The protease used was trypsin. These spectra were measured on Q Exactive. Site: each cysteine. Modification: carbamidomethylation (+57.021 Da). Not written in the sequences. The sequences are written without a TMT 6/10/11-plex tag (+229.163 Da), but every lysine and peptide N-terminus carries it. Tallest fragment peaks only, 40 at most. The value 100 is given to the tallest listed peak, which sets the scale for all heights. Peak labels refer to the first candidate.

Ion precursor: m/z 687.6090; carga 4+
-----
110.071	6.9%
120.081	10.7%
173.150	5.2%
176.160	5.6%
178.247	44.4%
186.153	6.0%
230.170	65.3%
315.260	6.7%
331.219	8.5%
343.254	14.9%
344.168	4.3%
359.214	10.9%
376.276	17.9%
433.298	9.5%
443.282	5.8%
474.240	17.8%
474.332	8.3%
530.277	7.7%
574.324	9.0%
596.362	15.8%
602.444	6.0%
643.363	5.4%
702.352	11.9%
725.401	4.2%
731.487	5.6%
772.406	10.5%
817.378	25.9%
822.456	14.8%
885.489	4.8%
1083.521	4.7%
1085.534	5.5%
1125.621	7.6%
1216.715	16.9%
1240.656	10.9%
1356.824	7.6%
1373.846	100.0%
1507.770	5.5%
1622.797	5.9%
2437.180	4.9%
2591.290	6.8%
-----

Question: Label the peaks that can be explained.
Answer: y_1 = 376.276; y_2 = 433.298; y_3 = 596.362; y_4 = 725.401; y_5 = 822.456; y_7 = 1125.621; y_8 = 1240.656; b_1 = 359.214; b_2 = 474.240; b_4 = 702.352; b_5 = 817.378; b_9 = 1507.770; b_10 = 1622.797; a_1 = 331.219; int RFPE = 530.277; F immonium = 120.081; intact tag = 230.170

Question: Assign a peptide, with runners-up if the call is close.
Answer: EDLDDAFKDDRFPEYGK 99%